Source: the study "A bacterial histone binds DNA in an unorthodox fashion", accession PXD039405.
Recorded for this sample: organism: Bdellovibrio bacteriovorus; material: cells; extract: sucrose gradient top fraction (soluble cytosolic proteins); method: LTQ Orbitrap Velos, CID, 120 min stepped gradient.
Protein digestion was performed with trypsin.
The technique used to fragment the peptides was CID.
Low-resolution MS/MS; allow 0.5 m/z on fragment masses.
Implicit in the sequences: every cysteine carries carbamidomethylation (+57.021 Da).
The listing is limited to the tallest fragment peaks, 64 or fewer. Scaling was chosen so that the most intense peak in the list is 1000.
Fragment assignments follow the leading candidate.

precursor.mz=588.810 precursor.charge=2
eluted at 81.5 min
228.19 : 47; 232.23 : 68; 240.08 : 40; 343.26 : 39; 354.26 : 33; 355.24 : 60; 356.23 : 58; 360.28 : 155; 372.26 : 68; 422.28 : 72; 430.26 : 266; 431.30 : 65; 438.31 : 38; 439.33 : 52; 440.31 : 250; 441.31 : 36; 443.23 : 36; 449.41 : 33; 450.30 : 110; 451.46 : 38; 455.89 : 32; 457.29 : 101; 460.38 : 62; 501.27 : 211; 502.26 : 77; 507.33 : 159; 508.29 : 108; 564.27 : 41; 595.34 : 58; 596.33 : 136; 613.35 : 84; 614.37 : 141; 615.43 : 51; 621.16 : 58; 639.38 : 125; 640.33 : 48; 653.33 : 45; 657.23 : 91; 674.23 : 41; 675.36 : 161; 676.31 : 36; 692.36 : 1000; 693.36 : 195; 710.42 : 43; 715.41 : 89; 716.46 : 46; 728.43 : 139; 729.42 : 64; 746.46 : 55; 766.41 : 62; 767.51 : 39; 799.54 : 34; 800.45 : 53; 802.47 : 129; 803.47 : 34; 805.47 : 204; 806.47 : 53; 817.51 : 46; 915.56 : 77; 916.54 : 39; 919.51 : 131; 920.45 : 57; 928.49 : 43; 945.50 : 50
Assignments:
692.36 → y6
805.47 → y7
693.36 → y6 iso1
675.36 → y6-NH3
507.33 → y4
360.28 → y3
596.33 → b6-NH3
919.51 → y8
457.29 → a5
613.35 → b6
372.26 → b4
232.23 → y2
355.24 → b4-NH3
595.34 → b6-H2O
920.45 → y8 iso1
806.47 → y7 iso1
800.45 → b8-NH3
945.50 → b9
817.51 → b8
653.33 → b7-NH3
928.49 → b9-NH3
564.27 → y5
240.08 → b3-H2O
343.26 → y3-NH3
676.31 → y6-NH3 iso1
799.54 → b8-H2O
354.26 → b4-H2O
Possible peptides:
* GSLNIQGFQGR [very strong]
Modifications: none
Chemical formula: C50H81N17O16
Monoisotopic mass: 1175.6047 Da
Explained intensity: 52%
From protein: DUF4097 domain-containing protein (B9G79_08675, A0A1Z3N850)
Taxon: Bdellovibrio bacteriovorus
Neutral mass: 1175.605 Da